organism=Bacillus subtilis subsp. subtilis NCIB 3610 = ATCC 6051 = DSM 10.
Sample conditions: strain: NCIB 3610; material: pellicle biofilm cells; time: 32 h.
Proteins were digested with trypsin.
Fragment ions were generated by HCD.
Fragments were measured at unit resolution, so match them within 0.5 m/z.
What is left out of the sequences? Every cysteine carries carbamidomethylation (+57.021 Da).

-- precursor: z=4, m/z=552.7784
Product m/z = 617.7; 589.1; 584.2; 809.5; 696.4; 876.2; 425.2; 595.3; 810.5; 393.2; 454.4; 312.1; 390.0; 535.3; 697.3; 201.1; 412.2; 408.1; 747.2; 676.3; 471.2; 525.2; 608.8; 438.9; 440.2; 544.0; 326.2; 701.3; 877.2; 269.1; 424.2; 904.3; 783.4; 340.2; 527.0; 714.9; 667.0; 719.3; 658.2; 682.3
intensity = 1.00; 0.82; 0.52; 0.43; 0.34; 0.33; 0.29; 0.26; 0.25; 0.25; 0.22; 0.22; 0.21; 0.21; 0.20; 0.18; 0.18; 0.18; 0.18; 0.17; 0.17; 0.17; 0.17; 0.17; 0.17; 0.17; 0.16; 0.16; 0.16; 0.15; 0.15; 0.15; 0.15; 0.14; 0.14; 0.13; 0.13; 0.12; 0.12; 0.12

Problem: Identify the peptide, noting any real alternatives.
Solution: GHM[+15.9949]EFEEVGPGNVLTGLIHR
Chance of being right: 0.99
Next best: nothing close

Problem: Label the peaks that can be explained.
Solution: 312.1 y2; 425.2 y3; 595.3 y5; 696.4 y6; 809.5 y7; 589.1 y11 2+; 393.2 y11 3+; 617.7 y12 2+; 412.2 y12 3+; 667.0 y13 2+; 471.2 b4; 747.2 b6; 876.2 b7; 408.1 y3-NH3; 438.9 b7 2+ or y13-H2O 3+; 697.3 y6 M+1; 810.5 y7 M+1; 877.2 b7 M+1